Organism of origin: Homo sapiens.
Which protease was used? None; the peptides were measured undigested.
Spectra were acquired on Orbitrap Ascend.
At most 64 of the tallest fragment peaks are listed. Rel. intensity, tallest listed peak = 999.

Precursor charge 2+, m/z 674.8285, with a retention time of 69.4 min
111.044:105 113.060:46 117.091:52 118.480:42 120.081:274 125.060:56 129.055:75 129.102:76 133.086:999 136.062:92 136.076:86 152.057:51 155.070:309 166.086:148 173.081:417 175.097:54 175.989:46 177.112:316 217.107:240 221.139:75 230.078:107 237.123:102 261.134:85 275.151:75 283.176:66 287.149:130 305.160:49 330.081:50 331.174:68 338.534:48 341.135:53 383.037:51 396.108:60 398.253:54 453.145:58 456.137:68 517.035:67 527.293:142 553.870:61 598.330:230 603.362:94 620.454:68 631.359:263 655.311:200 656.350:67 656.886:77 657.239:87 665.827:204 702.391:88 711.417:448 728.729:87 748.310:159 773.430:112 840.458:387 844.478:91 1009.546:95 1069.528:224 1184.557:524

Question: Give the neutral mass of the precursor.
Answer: Neutral mass: 1347.642 Da; formula: (m/z − 1.00728) × 2.

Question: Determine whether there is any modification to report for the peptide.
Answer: Modifications to report: none.

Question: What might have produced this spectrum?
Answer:
1. RQLEALENDNF (confidence 99%)

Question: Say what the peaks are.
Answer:
b6 711.417
b7 840.458
immonium F 120.081
b5 598.330
b9 1069.528
parent-H2O^2+ 665.827
y1 166.086
b4 527.293
b3 398.253

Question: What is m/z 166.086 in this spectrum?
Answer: It is y1 at m/z 166.086: the last residue (F), charge 1+.

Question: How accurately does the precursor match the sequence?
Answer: The expected m/z is 674.8282, making the error +0.4 ppm.